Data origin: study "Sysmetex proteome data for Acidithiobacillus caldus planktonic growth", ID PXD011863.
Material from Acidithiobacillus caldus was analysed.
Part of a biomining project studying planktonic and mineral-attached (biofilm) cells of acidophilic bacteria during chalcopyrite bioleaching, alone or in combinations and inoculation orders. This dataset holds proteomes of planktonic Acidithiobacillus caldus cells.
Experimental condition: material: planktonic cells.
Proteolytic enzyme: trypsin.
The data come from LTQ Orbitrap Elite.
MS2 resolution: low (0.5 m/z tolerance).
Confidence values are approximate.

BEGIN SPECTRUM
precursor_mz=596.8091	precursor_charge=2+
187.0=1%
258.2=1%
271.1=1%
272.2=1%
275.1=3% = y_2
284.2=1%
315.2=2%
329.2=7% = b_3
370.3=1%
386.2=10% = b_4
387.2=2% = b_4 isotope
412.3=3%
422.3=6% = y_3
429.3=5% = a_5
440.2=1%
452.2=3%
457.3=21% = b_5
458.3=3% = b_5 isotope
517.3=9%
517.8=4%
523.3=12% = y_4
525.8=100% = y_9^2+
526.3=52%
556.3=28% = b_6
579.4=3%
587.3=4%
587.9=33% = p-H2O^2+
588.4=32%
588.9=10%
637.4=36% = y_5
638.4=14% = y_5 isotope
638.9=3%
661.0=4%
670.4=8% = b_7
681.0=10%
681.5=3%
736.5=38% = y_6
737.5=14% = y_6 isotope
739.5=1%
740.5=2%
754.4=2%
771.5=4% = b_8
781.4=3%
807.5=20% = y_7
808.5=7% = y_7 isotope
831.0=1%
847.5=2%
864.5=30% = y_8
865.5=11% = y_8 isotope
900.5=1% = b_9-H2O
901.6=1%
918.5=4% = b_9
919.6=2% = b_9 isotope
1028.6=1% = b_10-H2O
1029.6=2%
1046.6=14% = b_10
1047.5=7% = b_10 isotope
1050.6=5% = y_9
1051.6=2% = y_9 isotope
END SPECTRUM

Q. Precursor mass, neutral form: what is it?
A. It is 1191.604 Da, since (m/z − 1.00728) × 2 gives that value.

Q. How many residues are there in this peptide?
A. 11 residues.

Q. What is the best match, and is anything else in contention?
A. {"AAWGAVNTFQK": "very high"}

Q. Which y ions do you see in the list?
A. y2, y3, y4, y5, y6, y7, y8 and y9.

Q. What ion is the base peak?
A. The peak at m/z 525.8 comes from y_9^2+, that is, the last 9 residues (WGAVNTFQK), charge 2+.

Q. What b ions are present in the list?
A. b3, b4, b5, b6, b7, b8, b9 and b10.

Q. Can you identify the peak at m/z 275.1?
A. Identity of m/z 275.1: y_2 - the last 2 residues (QK), charge 1+.